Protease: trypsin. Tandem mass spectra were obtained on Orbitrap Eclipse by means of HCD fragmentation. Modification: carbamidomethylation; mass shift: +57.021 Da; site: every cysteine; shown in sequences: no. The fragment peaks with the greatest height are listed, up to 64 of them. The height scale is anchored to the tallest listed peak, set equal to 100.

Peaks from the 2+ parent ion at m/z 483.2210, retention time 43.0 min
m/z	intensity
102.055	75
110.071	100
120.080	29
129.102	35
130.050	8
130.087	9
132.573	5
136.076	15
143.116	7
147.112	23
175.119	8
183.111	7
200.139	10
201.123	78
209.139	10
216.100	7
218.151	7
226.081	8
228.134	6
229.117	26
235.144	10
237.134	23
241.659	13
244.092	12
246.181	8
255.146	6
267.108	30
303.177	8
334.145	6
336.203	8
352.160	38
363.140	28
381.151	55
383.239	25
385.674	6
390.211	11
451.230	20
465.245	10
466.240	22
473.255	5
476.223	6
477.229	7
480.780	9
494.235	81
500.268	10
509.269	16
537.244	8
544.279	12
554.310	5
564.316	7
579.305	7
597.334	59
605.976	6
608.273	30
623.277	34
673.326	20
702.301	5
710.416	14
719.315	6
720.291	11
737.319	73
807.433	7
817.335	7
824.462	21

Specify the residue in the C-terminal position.
R (arginine).

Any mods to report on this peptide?
Yes, report oxidation on M5.

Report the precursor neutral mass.
964.427 Da; that is (m/z − 1.00728) times 2.

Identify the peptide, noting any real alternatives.
DLEAM(+15.99)SQR
Match probability: 99%

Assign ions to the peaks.
201.123 a2 | 102.055 imm E | 737.319 y6 | 608.273 y5 | 229.117 b2 | 673.326 y6-CH4SO | 544.279 y5-CH4SO | 720.291 y6-NH3 | 390.211 y3 | 175.119 y1 | 537.244 y4 | 303.177 y2 | 719.315 y6-H2O
Probable second peptide in the scan: HENLENIDVHVK/3 at m/z 482.91, with 147.112 y1 | 246.181 y2 | 267.108 b2 | 381.151 b3 | 383.239 y3 | 494.235 b4 | 597.334 y5 | 623.277 b5 | 710.416 y6 | 824.462 y7